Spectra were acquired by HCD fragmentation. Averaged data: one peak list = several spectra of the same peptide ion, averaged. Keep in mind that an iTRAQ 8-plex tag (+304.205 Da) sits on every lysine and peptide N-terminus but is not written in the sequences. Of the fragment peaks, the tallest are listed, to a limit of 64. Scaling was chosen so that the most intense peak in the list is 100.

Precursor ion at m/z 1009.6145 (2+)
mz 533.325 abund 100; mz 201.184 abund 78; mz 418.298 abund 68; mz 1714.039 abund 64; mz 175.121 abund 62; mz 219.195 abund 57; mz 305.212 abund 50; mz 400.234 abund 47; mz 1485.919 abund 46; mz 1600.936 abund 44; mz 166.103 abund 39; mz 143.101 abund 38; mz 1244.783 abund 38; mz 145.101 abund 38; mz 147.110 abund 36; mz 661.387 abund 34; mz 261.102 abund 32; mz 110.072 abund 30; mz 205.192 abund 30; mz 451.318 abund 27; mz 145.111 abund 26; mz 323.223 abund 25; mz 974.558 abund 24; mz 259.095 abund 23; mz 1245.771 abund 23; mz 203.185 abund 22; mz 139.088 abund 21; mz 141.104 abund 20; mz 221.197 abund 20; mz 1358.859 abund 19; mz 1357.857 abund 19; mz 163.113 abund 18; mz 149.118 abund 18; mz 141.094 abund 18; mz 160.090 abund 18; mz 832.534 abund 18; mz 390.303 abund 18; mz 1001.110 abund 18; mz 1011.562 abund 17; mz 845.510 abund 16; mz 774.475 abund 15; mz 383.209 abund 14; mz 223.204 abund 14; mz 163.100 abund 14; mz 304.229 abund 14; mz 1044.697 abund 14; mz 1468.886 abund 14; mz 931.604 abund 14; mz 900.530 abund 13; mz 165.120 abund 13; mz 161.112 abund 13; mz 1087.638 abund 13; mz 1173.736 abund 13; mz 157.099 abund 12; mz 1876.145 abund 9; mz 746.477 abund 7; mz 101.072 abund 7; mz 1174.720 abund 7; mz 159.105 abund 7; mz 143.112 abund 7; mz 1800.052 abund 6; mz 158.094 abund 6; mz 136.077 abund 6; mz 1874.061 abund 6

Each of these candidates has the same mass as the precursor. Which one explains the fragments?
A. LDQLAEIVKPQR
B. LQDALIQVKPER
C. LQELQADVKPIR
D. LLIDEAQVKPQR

A
Compare the matched b and y ions: 17 for A, 7 for B, 3 for C and 7 for D.

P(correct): 99%
Assigned peaks: y1 (175.12), y3 (400.23), y4 (832.53), y5 (931.60), y6 (1044.70), y7 (1173.74), y8 (1244.78), y9 (1357.86), y10 (1485.92), y11 (1600.94), b1 (418.30), b2 (533.33), b3 (661.39), b4 (774.48), b5 (845.51), b6 (974.56), b7 (1087.64), y1-NH3 (158.09), y3-NH3 (383.21), y10-NH3 (1468.89), a1 (390.30), a4 (746.48), p-NH3^2 (1001.11), imm Q (101.07), tag ion (305.21), y7 iso1 (1174.72), y8 iso1 (1245.77), y9 iso1 (1358.86)